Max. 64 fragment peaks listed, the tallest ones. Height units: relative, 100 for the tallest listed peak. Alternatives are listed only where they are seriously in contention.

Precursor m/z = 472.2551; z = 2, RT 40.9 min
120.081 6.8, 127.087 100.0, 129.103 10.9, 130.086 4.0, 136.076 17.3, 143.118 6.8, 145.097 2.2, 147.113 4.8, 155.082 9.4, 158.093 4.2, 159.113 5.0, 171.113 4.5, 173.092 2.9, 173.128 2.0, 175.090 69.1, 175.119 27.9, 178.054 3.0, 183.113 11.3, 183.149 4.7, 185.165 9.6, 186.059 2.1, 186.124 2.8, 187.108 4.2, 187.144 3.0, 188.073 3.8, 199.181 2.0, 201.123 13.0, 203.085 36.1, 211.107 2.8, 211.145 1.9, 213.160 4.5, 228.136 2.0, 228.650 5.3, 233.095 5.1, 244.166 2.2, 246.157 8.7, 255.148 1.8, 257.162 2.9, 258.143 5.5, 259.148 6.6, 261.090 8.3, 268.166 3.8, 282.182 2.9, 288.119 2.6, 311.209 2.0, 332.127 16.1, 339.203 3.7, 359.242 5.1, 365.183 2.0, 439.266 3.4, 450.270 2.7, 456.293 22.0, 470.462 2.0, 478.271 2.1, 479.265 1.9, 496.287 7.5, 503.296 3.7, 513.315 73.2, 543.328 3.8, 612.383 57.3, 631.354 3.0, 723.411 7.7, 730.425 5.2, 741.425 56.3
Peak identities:
127.087	int GP-CO
155.082	int GP
158.093	y(1)-NH3
175.090	a(2)
175.119	y(1)
183.149	int PL-CO
203.085	b(2)
211.145	int PL
228.650	y(4)²⁺
233.095	int ME-CO
246.157	y(2)
257.162	y(5)²⁺
261.090	int ME
268.166	int GPL
282.182	int PLA
332.127	b(3)
339.203	int GPLA
359.242	y(3)
439.266	y(4)-NH3
456.293	y(4)
496.287	y(5)-NH3
513.315	y(5)
612.383	y(6)
723.411	y(7)-H2O
741.425	y(7)
Rank 1: AMEVGPLAR
Match probability: 0.99
Other possibilities: -
Explained intensity: 75% | Backbone bonds with an ion: 7 of 8 | Neutral mass: 942.496 Da | Residues the ladder does not order: A1-M2

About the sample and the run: Digestion protease: trypsin. Measured on Q Exactive (HCD).